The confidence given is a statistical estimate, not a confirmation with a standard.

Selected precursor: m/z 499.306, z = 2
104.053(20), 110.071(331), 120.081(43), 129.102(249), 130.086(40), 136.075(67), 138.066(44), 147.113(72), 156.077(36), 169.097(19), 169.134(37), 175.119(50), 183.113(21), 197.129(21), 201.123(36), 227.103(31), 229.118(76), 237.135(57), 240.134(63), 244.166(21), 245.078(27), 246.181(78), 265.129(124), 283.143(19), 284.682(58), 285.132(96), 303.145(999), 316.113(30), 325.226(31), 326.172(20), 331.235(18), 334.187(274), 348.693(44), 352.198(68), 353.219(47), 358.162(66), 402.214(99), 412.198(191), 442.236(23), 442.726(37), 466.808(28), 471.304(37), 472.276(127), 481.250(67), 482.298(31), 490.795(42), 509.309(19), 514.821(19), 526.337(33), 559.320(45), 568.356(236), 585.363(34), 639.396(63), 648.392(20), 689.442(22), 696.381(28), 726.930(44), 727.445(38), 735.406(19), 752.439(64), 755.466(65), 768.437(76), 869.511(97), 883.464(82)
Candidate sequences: {"KNGLLPEVK": "90%"}
Modified residues: none
Chemical formula: C45H80N12O13
Calculated monoisotopic mass: 996.5968 Da
Explained intensity: 19%
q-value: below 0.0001
From protein: Thioredoxin domain-containing protein (Amuc_1484, B2UL33)
Organism: Akkermansia muciniphila
Precursor neutral mass: 996.597 Da
Peak identities:
m/z 129.102: y1-18
m/z 130.086: y1-17
m/z 147.113: y1
m/z 246.181: y2
m/z 283.143: b3-17
m/z 472.276: y4
m/z 490.795: prec-17^2+
m/z 509.309: b5-17
m/z 526.337: b5
m/z 585.363: y5
m/z 735.406: b7-17
m/z 752.439: b7
m/z 755.466: y7
m/z 869.511: y8

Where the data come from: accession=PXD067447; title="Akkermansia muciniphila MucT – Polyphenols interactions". The specimen is from Akkermansia muciniphila ATCC BAA-835. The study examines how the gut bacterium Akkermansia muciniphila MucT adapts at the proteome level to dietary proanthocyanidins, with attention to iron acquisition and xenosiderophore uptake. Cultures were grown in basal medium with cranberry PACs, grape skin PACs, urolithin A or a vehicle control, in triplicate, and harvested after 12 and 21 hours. Sample details: strain: MucT (ATCC BAA-835); material: cells; medium: basal medium; treatment: vehicle control; time: 21 h. Digestion enzyme: trypsin. MS instrument: Orbitrap Exploris 480 | fragmentation: HCD.